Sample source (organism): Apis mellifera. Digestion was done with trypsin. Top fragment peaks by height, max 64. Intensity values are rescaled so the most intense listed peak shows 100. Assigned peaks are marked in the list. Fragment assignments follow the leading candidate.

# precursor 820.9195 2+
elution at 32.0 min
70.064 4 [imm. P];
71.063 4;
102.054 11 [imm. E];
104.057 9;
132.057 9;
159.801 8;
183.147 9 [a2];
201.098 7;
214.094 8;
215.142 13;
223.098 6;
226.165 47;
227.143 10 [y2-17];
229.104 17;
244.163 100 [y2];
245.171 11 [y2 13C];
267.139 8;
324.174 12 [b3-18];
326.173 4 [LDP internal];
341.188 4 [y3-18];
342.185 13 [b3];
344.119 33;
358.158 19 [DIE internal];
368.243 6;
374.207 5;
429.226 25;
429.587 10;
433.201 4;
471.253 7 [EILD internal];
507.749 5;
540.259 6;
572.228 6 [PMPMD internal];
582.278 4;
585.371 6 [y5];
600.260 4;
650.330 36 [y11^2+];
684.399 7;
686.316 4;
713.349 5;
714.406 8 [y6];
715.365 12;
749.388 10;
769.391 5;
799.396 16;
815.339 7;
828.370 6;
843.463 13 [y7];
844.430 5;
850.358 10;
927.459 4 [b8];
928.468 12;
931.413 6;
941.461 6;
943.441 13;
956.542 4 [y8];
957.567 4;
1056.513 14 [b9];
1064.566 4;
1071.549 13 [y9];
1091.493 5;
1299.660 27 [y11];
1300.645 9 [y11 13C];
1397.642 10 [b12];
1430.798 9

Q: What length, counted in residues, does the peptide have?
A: Peptide length = 14 residues.

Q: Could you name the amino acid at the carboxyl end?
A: Lysine, symbol K.

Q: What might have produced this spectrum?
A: LPMPMDIEEILDPK, probability 99%

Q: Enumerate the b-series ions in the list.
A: b3, b8, b9 and b12.

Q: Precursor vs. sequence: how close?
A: Calculation gives m/z 820.9173, hence an error of +2.6 ppm.

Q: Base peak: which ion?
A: For m/z 244.163, the assignment is y2: the last 2 residues (PK), charge 1+.

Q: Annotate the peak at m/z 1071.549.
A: For m/z 1071.549, the assignment is y9: the last 9 residues (DIEEILDPK), charge 1+.